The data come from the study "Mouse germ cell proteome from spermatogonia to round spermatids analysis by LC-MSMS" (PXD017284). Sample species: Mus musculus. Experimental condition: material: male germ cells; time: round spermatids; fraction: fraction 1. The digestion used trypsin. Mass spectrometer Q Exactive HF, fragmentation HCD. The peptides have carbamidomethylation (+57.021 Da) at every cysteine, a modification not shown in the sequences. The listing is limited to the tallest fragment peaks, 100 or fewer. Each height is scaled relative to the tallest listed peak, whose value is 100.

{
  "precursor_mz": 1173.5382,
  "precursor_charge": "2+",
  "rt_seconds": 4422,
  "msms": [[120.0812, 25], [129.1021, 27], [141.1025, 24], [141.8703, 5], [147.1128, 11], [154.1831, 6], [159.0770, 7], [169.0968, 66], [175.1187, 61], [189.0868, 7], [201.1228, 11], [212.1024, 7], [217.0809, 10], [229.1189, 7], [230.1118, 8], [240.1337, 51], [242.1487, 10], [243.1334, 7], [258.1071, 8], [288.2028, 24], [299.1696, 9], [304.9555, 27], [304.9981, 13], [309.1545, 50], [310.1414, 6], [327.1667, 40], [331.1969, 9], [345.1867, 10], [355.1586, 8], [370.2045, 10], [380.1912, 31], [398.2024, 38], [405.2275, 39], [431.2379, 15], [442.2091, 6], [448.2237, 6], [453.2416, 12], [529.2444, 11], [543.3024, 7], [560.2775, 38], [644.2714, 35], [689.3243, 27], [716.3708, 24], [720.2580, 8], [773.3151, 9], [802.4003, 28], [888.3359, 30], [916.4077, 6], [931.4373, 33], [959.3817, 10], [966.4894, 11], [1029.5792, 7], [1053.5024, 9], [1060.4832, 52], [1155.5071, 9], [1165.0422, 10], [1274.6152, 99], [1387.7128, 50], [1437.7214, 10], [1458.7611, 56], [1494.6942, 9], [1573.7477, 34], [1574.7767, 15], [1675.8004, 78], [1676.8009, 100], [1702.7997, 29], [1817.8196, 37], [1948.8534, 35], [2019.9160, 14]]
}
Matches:
1. PAASAMDEDALTLEELEEQQR (0.99)
Modified residues: none; Formula: C96H156N26O40S; Calculated monoisotopic mass: 2345.0693 Da; Share of listed intensity explained: 66%; Backbone bonds with an ion: 17 of 20; Protein: Zinc finger CCHC domain-containing protein 8 (Zcchc8, Q9CYA6); Residues: 508-528; Protein's organism: Mus musculus; Observed mass: 2345.062 Da; Stretches of unproven order: P1-A2, T12-L13
Annotated peaks: a2 = 141.10, int(AS) = 159.08, b2 = 169.10, y1 = 175.12, int(AAS-H2O) = 212.10, int(AAS) = 230.11, b3 = 240.13, int(LE) = 243.13, int(EQ) = 258.11, a4 = 299.17, b4-H2O = 309.15, b4 = 327.17, a5 = 370.20, b5-H2O = 380.19, b5 = 398.20, y3 = 431.24, b6 = 529.24, y4 = 560.28, b7 = 644.27, y5 = 689.32, b8 = 773.32, y6 = 802.40, b9 = 888.34, y7 = 931.44, b10 = 959.38, y8 = 1060.48, b12-H2O = 1155.51, precursor-NH3 2+ = 1165.04, y10 = 1274.62, y11 = 1387.71, y12 = 1458.76, y13 = 1573.75, y14 = 1702.80, y15 = 1817.82, y16 = 1948.85, y17 = 2019.92